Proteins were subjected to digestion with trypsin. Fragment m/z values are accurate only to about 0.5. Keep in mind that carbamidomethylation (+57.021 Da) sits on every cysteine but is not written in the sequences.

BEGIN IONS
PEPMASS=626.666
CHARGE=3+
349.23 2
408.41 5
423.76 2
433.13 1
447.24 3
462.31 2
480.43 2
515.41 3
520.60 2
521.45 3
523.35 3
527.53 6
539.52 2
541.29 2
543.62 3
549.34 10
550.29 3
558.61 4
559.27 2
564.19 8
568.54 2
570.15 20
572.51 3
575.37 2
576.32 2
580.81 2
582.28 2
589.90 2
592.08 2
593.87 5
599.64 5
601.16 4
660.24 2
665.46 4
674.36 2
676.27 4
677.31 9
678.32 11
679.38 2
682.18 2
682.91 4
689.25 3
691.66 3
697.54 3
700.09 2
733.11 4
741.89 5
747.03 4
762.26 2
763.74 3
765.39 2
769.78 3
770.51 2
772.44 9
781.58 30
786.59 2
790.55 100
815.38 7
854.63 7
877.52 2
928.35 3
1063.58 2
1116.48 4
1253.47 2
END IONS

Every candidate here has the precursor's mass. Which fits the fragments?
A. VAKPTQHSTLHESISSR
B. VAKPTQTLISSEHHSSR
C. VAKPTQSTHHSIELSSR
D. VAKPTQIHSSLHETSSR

Pick A, VAKPTQHSTLHESISSR.

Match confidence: secure, 99%
Labelled peaks: 349.23 [y3]; 515.41 [y9++]; 549.34 [y5]; 550.29 [y5 iso1]; 564.19 [y15-H2O+++]; 570.15 [y15+++]; 665.46 [b12++]; 678.32 [y6]; 679.38 [y6 iso1]; 741.89 [y13++]; 781.58 [y14-H2O++]; 790.55 [y14++]; 815.38 [y7]; 854.63 [y15++]; 928.35 [y8]; 1063.58 [b10]; 1116.48 [y10]